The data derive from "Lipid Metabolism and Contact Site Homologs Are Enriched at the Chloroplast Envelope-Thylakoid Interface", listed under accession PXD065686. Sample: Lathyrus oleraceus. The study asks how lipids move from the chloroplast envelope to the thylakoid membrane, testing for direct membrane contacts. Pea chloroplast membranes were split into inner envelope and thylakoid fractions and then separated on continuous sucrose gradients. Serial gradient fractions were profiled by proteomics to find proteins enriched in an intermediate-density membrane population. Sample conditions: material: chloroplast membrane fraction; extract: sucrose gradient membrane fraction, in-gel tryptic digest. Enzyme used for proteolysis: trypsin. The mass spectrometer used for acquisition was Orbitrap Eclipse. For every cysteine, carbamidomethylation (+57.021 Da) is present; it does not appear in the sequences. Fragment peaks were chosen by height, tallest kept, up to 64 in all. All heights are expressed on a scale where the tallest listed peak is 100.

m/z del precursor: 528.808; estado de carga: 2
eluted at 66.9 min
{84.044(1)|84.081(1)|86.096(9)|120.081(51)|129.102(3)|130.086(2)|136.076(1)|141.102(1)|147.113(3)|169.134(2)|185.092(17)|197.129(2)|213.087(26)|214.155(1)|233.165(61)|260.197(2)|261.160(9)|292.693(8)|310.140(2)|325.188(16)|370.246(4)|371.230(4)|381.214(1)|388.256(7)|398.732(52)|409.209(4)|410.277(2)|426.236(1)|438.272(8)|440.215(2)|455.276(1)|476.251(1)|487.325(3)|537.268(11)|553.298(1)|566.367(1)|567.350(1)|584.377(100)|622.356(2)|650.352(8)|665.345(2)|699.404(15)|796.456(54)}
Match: FLPDPVQIK - high
Mods: none
Formula: C51H81N11O13
Calculated mass: 1055.6015 Da
Backbone bonds with an ion: 8 of 8
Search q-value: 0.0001
Source protein: Protein TIC 22, chloroplastic (TIC22, Q9ZST9)
Position in protein: 139-147
Species: Pisum sativum
Peak identities:
84.044: Imm-Q-NH3
84.081: Imm-K-NH3
86.096: Imm-L/I
120.081: Imm-F
129.102: y1-H2O
130.086: y1-NH3
147.113: y1
169.134: int. PV-CO
185.092: int. PD-CO
197.129: int. PV
213.087: int. PD
233.165: a2
260.197: y2
261.160: b2
292.693: y5++
310.140: int. PDP
325.188: int. PVQ
370.246: y3-H2O
371.230: y3-NH3
388.256: y3
398.732: y7++
409.209: int. PDPV
438.272: int. PVQI
440.215: int. DPVQ
455.276: y8++
487.325: y4
537.268: int. PDPVQ
567.350: y5-NH3
584.377: y5
650.352: int. PDPVQI
699.404: y6
796.456: y7